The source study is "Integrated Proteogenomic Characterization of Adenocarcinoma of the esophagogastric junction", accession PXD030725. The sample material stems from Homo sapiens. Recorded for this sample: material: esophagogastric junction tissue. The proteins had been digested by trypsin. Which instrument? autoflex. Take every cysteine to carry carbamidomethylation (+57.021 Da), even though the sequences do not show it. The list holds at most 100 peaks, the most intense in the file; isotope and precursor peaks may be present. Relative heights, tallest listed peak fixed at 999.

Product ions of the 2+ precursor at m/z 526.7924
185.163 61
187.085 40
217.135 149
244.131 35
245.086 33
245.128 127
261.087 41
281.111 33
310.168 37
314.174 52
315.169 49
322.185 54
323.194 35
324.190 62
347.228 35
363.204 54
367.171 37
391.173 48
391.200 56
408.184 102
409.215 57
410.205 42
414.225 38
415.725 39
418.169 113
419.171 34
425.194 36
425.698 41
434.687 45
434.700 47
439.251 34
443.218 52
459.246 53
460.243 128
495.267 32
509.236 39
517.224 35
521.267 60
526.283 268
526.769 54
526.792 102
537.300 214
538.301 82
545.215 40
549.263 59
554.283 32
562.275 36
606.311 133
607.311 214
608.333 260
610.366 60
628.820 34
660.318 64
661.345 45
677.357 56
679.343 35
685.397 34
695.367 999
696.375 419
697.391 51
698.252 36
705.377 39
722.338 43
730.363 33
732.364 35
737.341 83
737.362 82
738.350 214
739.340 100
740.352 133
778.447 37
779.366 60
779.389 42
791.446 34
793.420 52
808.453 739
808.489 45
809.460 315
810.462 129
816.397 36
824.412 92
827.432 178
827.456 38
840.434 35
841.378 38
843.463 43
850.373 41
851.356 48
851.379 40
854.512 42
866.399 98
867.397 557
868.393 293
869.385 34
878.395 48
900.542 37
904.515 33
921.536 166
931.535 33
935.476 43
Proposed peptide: MLISAGGYIK (prob. 99%)
Mods: none
Calculated monoisotopic mass: 1051.5736 Da
Mass error: -3.2 ppm
Share of listed intensity explained: 40%
Bonds covered: 5 of 9
Protein: Apoptotic protease-activating factor 1 (APAF1, O14727)
Protein positions: 1191-1200
Ions assigned:
- 695.37: y7
- 808.45: y8
- 696.38: y7 M+1
- 809.46: y8 M+1
- 608.33: y6
- 537.30: y5
- 921.54: y9
- 217.14: a2
- 810.46: y8 M+2
- 245.13: b2
- 526.79: precursor++
- 538.30: y5 M+1
- 677.36: y7-H2O
- 904.52: y9-NH3